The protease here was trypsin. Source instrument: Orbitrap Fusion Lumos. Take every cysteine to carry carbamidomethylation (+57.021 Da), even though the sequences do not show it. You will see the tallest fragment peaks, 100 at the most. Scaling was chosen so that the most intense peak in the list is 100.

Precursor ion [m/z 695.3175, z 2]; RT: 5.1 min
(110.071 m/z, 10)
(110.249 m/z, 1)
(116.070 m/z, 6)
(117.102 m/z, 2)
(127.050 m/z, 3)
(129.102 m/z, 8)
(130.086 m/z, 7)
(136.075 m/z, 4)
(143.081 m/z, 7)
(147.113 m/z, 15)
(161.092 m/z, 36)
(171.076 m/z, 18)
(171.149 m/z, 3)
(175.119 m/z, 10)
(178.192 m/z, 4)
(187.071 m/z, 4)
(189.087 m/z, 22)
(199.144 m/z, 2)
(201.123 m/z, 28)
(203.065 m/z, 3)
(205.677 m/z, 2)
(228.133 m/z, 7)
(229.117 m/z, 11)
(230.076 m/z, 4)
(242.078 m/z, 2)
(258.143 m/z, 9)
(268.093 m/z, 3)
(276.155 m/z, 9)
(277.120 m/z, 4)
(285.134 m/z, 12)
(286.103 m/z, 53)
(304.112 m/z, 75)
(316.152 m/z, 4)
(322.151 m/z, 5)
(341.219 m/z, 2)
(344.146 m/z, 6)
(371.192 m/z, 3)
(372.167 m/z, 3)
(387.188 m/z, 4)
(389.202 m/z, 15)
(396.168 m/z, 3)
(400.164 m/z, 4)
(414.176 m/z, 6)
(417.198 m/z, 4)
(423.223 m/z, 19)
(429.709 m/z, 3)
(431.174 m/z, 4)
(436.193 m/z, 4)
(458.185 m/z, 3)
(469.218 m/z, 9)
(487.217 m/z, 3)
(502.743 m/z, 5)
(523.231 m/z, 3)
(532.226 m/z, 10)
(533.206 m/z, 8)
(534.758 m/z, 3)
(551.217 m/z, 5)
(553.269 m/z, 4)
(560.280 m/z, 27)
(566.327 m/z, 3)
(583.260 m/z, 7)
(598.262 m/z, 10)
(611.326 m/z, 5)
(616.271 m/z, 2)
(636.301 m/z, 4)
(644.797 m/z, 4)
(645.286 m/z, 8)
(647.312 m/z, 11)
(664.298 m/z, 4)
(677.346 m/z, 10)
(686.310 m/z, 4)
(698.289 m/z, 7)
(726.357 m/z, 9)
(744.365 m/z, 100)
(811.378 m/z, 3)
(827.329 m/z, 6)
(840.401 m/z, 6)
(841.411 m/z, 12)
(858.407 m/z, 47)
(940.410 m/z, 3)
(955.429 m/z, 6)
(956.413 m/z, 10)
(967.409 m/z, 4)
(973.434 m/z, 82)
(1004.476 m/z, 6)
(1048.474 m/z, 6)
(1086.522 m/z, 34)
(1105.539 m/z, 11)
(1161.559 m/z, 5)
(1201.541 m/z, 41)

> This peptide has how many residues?
It contains 12 residues.

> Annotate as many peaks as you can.
m/z 110.071: immonium H
m/z 129.102: y1-H2O
m/z 130.086: y1-NH3
m/z 147.113: y1
m/z 161.092: a2
m/z 171.076: b2-H2O
m/z 189.087: b2
m/z 201.123: int. DI-CO
m/z 203.065: int. SD
m/z 229.117: int. DI
m/z 230.076: int. DN
m/z 258.143: y2-H2O
m/z 276.155: y2
m/z 285.134: int. HF
m/z 286.103: b3-H2O
m/z 304.112: b3
m/z 316.152: int. SDI
m/z 322.151: int. PSH
m/z 344.146: int. DID
m/z 372.167: int. SHF
m/z 389.202: a4
m/z 396.168: int. HFE-H2O
m/z 414.176: int. HFE
m/z 417.198: b4
m/z 423.223: y3
m/z 429.709: y7 2+
m/z 431.174: int. SDID
m/z 436.193: int. NPSH
m/z 458.185: int. DIDN
m/z 469.218: int. PSHF
m/z 487.217: y8 2+
m/z 532.226: b5
m/z 534.758: y9-H2O 2+
m/z 560.280: y4
m/z 598.262: int. PSHFE
m/z 644.797: y11 2+
m/z 647.312: y5
m/z 686.310: precursor-H2O 2+
m/z 726.357: y6-H2O
m/z 744.365: y6
m/z 840.401: y7-H2O
m/z 858.407: y7
m/z 955.429: y8-H2O
m/z 956.413: y8-NH3
m/z 967.409: b9
m/z 973.434: y8
m/z 1086.522: y9
m/z 1201.541: y10

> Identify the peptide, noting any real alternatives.
TSDIDNPSHFEK (99%)

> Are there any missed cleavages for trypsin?
Zero.

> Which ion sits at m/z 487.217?
m/z: 487.217 | Ion: y8 2+ | Description: the last 8 residues (DNPSHFEK), charge 2+

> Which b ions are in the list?
b2, b3, b4, b5 and b9.